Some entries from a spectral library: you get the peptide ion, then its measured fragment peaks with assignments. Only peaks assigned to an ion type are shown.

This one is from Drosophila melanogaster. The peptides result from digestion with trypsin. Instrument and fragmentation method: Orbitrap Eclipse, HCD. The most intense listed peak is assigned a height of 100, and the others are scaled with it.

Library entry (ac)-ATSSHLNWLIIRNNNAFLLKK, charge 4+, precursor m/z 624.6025
159.09 44 W immonium
275.21 22 y2
388.29 14 y3
501.38 16 y4
526.22 14 b5
639.31 13 b6
648.44 22 y5
665.90 40 y11^2
703.08 16 y17^3
713.93 11 y12-NH3^2
722.44 100 y12^2
753.35 59 b7
761.10 14 y19^3
761.43 26 y19^3+i
778.98 29 y13^2
794.78 17 y20^3
795.12 40 y20^3+i
888.96 13 b15^2
924.48 22 b16^2
939.43 41 b8
985.58 14 y16^2
Confidence: almost certain, 99%

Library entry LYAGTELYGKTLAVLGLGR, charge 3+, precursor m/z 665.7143
171.11 10 internal AV
175.12 9 y1
186.12 9 internal GK
207.11 7 internal YA-CO
215.14 7 internal TL
232.14 6 y2
235.11 5 internal YA
249.16 91 a2
277.16 32 b2
348.19 5 b3
402.25 38 y4
515.33 31 y5
614.40 22 y6
617.29 8 b6-H2O
624.38 9 y12^2
635.30 7 b6
680.92 7 y13^2
685.44 33 y7
745.44 8 y14^2
798.52 19 y8
824.48 30 y16^2
850.99 12 y17-H2O^2
859.99 100 y17^2
899.57 45 y9
941.52 25 y18^2
1027.66 11 y10
1084.68 52 y11
1247.74 36 y12
1360.83 10 y13
Confidence: almost certain, 99%

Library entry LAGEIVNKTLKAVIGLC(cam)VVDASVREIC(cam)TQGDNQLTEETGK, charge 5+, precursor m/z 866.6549
157.13 12 a2
185.13 12 b2
204.13 20 y2
305.18 29 y3
371.19 25 b4
416.21 11 y4-H2O
434.22 20 y4
444.23 8 y8-H2O^2
456.28 8 a5
484.28 16 b5
563.27 25 y5
583.34 11 b6
619.88 12 b12^2
664.31 100 y6
669.41 18 b13^2
725.95 17 b14^2
754.46 24 b15^2
777.40 75 y7
811.00 45 b16^2
879.49 10 b25^3
879.83 31 b25^3+i
887.44 8 y8-H2O
888.43 13 y8-NH3
891.02 39 b17^2
891.52 48 b17^2+i
905.45 14 y8
940.55 25 b18^2
970.53 7 b27^3
1019.50 21 y9
1039.61 14 b10
1047.60 15 b20^2
1083.01 10 y19^2
1110.02 8 y20-NH3^2
1118.52 15 y20^2
1134.53 12 y10
1167.53 26 y21-NH3^2
1174.52 12 y11-NH3
1176.04 37 y21^2
1191.55 50 y11
1217.06 13 y22-NH3^2
1225.57 23 y22^2
1266.61 7 y23-NH3^2
1319.61 7 y12
1337.81 9 b13
Confidence: almost certain, 99%

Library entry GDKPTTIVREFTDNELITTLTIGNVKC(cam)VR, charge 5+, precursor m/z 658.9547
175.12 5 y1
185.09 6 internal TT-H2O
187.14 18 internal TI-CO
203.10 7 internal TT
215.14 13 internal TI
283.14 9 b3-H2O
298.18 16 internal TTI-H2O
316.19 5 internal TTI
416.73 10 y7^2
434.22 9 y3
473.27 13 y8^2
512.31 6 internal PTTIV
523.79 36 y9^2
562.31 14 y4
568.61 5 b15^3
580.33 36 y10^2
621.85 6 y11-H2O^2
622.84 7 b11^2
630.86 34 y11^2
661.38 6 y5
672.38 7 y12-H2O^2
673.36 7 b12^2
681.38 91 y12^2
713.38 5 b7
728.92 6 y13-H2O^2
730.87 23 b13^2
737.92 45 y13^2
775.42 11 y6
779.39 5 b14-NH3^2
787.89 35 b14^2
794.46 8 y14^2
815.42 7 y7-NH3
832.45 67 y7
843.41 8 b15-H2O^2
843.91 13 b15-NH3^2
852.41 100 b15^2
900.45 10 b16-NH3^2
908.96 44 b16^2
945.53 31 y8
1046.58 33 y9
1159.66 7 y10
Confidence: almost certain, 99%